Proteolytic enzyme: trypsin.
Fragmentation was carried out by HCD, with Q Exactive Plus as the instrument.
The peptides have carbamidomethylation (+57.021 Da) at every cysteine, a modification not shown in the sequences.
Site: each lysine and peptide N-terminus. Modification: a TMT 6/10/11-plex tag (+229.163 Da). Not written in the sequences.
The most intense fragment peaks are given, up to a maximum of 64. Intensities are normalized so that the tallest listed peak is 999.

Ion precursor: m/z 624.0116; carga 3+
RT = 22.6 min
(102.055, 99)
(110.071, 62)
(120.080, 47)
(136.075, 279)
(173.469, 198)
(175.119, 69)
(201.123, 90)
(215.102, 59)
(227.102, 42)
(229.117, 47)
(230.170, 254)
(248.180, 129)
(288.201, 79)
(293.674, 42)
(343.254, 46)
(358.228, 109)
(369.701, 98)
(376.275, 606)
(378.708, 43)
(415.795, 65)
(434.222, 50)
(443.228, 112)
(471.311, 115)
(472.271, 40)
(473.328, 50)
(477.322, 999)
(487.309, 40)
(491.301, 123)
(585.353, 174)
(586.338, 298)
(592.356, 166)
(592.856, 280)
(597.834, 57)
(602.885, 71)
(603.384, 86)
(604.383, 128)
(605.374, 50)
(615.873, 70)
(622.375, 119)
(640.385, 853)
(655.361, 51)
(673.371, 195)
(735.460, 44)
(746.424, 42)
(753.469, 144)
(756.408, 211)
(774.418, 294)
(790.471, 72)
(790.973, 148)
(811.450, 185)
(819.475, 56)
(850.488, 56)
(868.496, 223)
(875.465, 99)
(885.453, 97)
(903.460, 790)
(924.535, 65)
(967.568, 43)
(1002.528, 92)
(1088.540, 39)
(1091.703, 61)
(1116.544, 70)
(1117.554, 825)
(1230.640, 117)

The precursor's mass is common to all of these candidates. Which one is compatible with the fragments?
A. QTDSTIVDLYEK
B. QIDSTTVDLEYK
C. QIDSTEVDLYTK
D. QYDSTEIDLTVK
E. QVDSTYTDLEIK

C

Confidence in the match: 99%
Annotated peaks:
477.322	y2
640.385	y3
1117.554	b8
903.460	b6
376.275	y1
586.338	b3
774.418	b5
136.075	imm. Y
230.170	intact tag
868.496	y5
756.408	b5-H2O
673.371	b4
753.469	y4
622.375	y3-H2O
1230.640	b9
471.311	b2
358.228	b1
875.465	a6
102.055	imm. E
885.453	b6-H2O
1002.528	b7
201.123	int. ID-CO
215.102	int. VD
850.488	y5-H2O
655.361	b4-H2O
229.117	int. ID
735.460	y4-H2O
967.568	y6
746.424	a5